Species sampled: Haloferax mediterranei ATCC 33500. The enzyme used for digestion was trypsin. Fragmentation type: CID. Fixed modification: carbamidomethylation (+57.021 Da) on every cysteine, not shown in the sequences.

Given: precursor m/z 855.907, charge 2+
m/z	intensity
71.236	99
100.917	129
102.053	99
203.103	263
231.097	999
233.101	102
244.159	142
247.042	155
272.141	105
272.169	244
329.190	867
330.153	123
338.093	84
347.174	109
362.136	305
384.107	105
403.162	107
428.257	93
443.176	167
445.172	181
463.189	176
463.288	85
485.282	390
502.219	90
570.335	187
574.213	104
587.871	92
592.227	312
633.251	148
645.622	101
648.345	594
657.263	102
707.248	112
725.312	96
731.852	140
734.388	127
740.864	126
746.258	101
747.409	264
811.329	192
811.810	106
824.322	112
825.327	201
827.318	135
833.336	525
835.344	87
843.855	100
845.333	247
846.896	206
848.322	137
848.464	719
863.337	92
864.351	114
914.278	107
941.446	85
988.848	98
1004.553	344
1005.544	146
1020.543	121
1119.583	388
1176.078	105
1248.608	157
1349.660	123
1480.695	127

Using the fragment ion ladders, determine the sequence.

The 2+ precursor ion, m/z 855.907, has neutral mass 1709.799 Da.

y ions read from the C-terminal end; the starting point is water plus a proton (19.018):
y2 272.169: +253.151 = a gap that could be P + R
y3 329.190: +57.021 = G
y4 428.257: +99.067 = V
y5 485.282: +57.025 = G
y6 648.345: +163.063 = Y
y7 747.409: +99.064 = V
y8 848.464: +101.055 = T
y(n) 1004.553: +156.089 = a gap that could be R, or G + V
y(n) 1119.583: +115.030 = D
y(n) 1248.608: +129.025 = E
y(n) 1349.660: +101.052 = T
y(n) 1480.695: +131.035 = M
End of the y ladder to MH+: 230.11 = a gap that could be M + V

Series: b; read from: N-terminus; start: a proton (1.007):
b2 231.097: +230.090 = a gap that could be E + T, or M + V
b3 362.136: +131.039 = M
b4 463.189: +101.053 = T
b5 592.227: +129.038 = E
b6 707.248: +115.021 = D
b(n) 863.337: +156.089 = a gap that could be R, or G + V

From these steps alone: <gap 230.090>MTED<gap 156.089>TVYGVG<gap 253.151>.

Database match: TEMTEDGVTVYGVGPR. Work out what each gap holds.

230.090 Da is TE, whose residues add up to 230.090.
156.089 Da is GV, whose residues add up to 156.090.
253.151 Da is PR, whose residues add up to 253.154.
Total: 1709.793 Da calculated, 1709.799 Da from the precursor.

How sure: 99%
Assignments:
272.169 y2
329.190 y3
428.257 y4
485.282 y5
648.345 y6
747.409 y7
848.464 y8
1004.553 y10
1119.583 y11
1248.608 y12
1349.660 y13
1480.695 y14
740.864 y14^2
231.097 b2
362.136 b3
463.189 b4
592.227 b5
707.248 b6
863.337 b8
731.852 y14-H2O^2
445.172 b4-H2O
574.213 b5-H2O
746.258 b7-H2O
845.333 b8-H2O
203.103 a2
835.344 a8
846.896 precursor-H2O^2
102.053 imm. E